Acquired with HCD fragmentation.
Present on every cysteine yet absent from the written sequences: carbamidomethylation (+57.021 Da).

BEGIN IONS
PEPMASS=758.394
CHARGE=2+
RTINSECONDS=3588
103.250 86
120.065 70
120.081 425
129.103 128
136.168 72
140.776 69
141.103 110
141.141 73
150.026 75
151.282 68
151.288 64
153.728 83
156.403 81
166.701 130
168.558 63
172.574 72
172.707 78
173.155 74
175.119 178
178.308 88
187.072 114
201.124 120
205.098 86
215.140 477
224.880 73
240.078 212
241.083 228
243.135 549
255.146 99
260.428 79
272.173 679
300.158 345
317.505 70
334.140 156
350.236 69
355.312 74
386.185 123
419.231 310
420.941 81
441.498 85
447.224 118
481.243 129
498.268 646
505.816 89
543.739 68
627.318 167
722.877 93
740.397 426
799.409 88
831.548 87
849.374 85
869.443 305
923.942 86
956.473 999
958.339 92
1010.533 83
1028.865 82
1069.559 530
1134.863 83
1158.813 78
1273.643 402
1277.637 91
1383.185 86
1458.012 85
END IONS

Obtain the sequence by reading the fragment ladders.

Precursor at m/z 758.394 and 2+, hence neutral mass 1514.773 Da.

Reading the y ions from the C-terminus, with water plus a proton (19.018) as the start:
y1 175.119: +156.101 = R
y2 272.173: +97.054 = P
y4 498.268: +226.095 = a mass that would fit E + P
y5 627.318: +129.050 = E
y6 740.397: +113.079 = L/I
y7 869.443: +129.046 = E
y8 956.473: +87.030 = S
y9 1069.559: +113.086 = L/I
y11 1273.643: +204.084 = a mass that would fit F + G
From the end of the y ladder to the whole peptide (MH+): 242.14 = a mass that would fit E + L/I, or K + N

Beginning at a proton (1.007), read the b ions from the N-terminus:
b2 243.135: +242.128 = a mass that would fit E + L/I, or K + N
b3 300.158: +57.023 = G
b4 447.224: +147.066 = F

Reading, N- to C-terminus: [gap 242.128]GFLSELE[gap 226.095]PR (unresolved stretches are given as masses). Read L as L or I.

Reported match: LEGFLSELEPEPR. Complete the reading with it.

242.128: LE, 242.127 by calculation
226.095: PE, 226.095 by calculation
The peptide's calculated mass is 1514.762 Da.

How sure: confident
Fragment matches: 120.081 is immonium F, 175.119 is y1, 187.072 is internal EG, 201.124 is internal LS, 205.098 is internal GF, 215.140 is a2, 243.135 is b2, 255.146 is y2-NH3, 272.173 is y2, 300.158 is b3, 334.140 is internal EGF, 419.231 is a4, 447.224 is b4, 481.243 is y4-NH3, 498.268 is y4, 627.318 is y5, 740.397 is y6, 869.443 is y7, 956.473 is y8, 1069.559 is y9, 1273.643 is y11